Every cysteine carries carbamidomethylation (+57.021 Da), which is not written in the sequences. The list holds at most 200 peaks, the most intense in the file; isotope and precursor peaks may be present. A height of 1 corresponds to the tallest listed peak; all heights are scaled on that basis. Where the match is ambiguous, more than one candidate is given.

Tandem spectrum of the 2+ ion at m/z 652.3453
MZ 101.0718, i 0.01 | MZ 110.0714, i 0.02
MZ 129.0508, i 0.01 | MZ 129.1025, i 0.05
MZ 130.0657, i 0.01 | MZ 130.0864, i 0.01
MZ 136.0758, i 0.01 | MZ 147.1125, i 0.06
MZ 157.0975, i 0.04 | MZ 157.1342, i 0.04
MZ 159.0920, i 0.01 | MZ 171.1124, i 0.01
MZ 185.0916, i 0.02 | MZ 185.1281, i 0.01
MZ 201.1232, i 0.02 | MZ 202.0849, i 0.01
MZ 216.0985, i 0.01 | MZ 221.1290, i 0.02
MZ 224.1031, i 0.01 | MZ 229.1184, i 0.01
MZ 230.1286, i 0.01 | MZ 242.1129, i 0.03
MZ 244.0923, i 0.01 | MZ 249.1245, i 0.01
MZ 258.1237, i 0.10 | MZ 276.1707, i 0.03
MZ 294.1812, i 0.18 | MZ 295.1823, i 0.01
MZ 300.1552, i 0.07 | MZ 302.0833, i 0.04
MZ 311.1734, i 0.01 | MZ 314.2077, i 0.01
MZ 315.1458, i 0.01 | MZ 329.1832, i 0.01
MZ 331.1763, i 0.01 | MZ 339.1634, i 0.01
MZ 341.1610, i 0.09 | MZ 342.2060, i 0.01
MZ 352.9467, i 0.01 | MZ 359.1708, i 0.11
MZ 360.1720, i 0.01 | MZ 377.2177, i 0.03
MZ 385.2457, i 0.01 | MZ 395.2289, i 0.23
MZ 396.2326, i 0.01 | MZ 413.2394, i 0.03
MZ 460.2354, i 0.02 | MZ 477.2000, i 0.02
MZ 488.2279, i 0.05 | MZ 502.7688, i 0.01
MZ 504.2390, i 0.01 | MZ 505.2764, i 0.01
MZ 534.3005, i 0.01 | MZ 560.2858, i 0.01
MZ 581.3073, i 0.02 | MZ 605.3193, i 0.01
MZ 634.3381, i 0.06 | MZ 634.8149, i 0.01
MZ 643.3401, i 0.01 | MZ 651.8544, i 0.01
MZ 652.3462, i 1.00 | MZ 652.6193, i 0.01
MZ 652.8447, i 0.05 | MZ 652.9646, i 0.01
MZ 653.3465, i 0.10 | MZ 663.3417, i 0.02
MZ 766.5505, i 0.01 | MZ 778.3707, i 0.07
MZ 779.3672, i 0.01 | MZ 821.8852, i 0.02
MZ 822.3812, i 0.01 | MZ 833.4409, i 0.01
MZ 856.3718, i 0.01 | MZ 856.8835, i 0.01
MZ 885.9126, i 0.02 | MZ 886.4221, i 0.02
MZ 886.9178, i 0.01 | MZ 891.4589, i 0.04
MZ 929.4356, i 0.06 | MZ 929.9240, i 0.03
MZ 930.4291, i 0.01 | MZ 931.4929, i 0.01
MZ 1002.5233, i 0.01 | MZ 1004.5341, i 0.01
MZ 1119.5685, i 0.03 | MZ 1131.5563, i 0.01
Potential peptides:
1. AIDLLDESGSRK: 0.99
Mods: none
Error: -1.5 ppm
Bonds covered: 7 of 11
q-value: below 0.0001
From protein: ATP-dependent Clp protease ATP-binding subunit (BSQ49_08760, A0A3S6QQH0)
Location: 326-337
Observed mass: 1302.676 Da
Stretches of unproven order: A1-I2, S8-R11
Fragment annotation: 129.1025 = y1-H2O; 130.0864 = y1-NH3; 147.1125 = y1; 157.1342 = a2; 185.1281 = b2; 300.1552 = b3; 385.2457 = a4; 395.2289 = b4-H2O; 396.2326 = b4-H2O isotope; 413.2394 = b4; 502.7688 = y9++; 534.3005 = y5; 560.2858 = y10++; 643.3401 = precursor-H2O++; 652.3462 = precursor++; 652.8447 = precursor++ isotope; 663.3417 = y6; 778.3707 = y7; 779.3672 = y7 isotope; 891.4589 = y8; 1004.5341 = y9; 1119.5685 = y10

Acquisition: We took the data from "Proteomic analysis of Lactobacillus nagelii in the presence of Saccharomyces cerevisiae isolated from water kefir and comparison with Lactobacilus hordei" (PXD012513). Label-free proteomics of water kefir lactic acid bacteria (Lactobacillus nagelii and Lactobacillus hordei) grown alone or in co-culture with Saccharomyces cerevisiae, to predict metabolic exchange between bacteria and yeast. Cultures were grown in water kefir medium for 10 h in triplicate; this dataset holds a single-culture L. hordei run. Experimental condition: organism: Liquorilactobacillus hordei; strain: TMW 1.1822; material: whole culture cells; treatment: none (single culture); time: 10 hour; medium: water kefir medium. Digestion of the proteins employed trypsin. The instrument was Q Exactive HF, and the fragmentation method was HCD.